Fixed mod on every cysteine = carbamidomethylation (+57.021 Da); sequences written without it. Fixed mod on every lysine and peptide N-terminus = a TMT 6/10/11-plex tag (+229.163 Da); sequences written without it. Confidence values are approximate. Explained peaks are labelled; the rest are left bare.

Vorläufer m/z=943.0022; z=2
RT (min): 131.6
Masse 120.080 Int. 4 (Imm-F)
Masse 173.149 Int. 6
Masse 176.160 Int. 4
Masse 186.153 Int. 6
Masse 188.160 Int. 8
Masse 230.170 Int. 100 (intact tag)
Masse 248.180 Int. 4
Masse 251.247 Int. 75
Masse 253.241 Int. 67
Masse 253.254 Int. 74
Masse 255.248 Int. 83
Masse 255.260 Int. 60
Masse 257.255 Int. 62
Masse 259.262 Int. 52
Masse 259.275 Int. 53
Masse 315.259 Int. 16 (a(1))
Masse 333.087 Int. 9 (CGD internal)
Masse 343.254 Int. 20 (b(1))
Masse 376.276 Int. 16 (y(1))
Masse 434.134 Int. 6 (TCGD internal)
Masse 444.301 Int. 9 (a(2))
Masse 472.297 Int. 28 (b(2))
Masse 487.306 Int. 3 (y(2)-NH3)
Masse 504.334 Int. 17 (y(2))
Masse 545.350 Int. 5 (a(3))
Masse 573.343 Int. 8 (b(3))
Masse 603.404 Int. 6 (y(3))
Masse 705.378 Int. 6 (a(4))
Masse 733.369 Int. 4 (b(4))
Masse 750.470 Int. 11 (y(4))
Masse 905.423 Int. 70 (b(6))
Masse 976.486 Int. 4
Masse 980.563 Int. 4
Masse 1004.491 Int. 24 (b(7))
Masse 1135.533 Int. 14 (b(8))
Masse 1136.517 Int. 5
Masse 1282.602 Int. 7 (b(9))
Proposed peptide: LETCGDVMFVQK
ID confidence: 0.99
Monoisotopic mass: 1883.9891 Da
Matched intensity: 40%
Cleavages seen: 10 of 11
From protein: Lysosomal-associated transmembrane protein (MGAL_10B015531, A0A8B6EY18)
Observed mass: 1883.990 Da

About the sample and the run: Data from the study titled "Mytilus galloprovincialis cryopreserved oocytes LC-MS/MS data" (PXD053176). The sample originates from Mytilus galloprovincialis. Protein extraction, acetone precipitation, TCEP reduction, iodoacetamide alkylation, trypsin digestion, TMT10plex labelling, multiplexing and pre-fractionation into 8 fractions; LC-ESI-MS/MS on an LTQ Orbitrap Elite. The sample: material: oocytes; multiplexed conditions: seawater control, DMSO 1.5 M, ethylene glycol 1.5 M, each cryoprotectant with flash freezing or monitored slow freezing; fraction: 5. Cleavage enzyme: trypsin. The mass spectrometer was LTQ Orbitrap Elite.